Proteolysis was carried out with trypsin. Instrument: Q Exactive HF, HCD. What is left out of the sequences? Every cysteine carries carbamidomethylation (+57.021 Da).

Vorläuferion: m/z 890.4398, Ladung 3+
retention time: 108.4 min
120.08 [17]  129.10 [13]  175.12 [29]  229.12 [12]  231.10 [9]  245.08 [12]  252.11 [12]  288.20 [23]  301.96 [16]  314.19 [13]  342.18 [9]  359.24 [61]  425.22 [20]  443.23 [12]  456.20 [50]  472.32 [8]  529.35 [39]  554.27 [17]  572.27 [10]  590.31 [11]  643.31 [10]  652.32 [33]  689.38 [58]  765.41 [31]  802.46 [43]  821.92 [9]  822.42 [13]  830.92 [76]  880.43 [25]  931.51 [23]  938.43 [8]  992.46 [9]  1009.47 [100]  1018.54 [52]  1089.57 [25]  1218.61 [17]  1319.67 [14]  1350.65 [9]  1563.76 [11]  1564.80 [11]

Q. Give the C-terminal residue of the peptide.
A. R, that is, arginine.

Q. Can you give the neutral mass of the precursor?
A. The calculation (m/z − 1.00728) × 3 returns 2668.298 Da.

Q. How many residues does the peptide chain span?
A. Its length is 24 residues.

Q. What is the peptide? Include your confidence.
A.
1) HNGFPVIDEPPFTEASELCGIALR, probability 99%

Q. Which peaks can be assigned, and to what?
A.
immonium F: 120.08
y1: 175.12
internal ID: 229.12
internal TE: 231.10
internal DE: 245.08
b2: 252.11
y2: 288.20
internal PPF: 342.18
y3: 359.24
internal PPFT: 443.23
b4: 456.20
y4: 472.32
y5: 529.35
internal PPFTE: 572.27
internal PPFTEA: 643.31
b6: 652.32
y6: 689.38
b7: 765.41
y7: 802.46
y15-H2O^2+: 821.92
y15-H2O^2+ isotope: 822.42
y15^2+: 830.92
b8: 880.43
y8: 931.51
b9: 1009.47
y9: 1018.54
y10: 1089.57
y11: 1218.61
y12: 1319.67
b12: 1350.65

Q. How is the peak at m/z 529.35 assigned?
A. The ion observed at m/z 529.35 is y5. It represents the last 5 residues (GIALR), charge 1+.